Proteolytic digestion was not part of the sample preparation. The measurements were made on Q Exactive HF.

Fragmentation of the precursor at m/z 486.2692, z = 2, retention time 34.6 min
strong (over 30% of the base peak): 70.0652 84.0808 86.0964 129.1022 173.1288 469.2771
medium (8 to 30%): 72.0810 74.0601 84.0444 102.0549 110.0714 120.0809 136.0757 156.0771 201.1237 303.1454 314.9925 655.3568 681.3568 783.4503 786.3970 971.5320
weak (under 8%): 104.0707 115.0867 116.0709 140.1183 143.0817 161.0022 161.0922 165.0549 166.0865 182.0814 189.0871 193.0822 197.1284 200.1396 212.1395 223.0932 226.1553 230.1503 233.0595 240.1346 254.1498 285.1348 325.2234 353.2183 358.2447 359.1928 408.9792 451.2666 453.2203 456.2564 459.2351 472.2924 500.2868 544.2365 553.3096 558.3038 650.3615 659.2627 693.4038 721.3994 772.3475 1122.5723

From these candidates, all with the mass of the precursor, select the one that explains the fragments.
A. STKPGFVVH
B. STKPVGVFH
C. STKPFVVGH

The answer is B.

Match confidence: 99%
Ion assignments: 70.0652 immonium P, 72.0810 immonium V, 74.0601 immonium T, 84.0808 immonium K-NH3, 110.0714 immonium H, 120.0809 immonium F, 156.0771 y1, 161.0922 a2, 189.0871 b2, 254.1498 int PVG, 285.1348 y2-H2O, 303.1454 y2, 325.2234 int KPV, 353.2183 int PVGV, 459.2351 y4, 500.2868 int PVGVF, 558.3038 y5, 655.3568 y6, 783.4503 y7, 971.5320 prec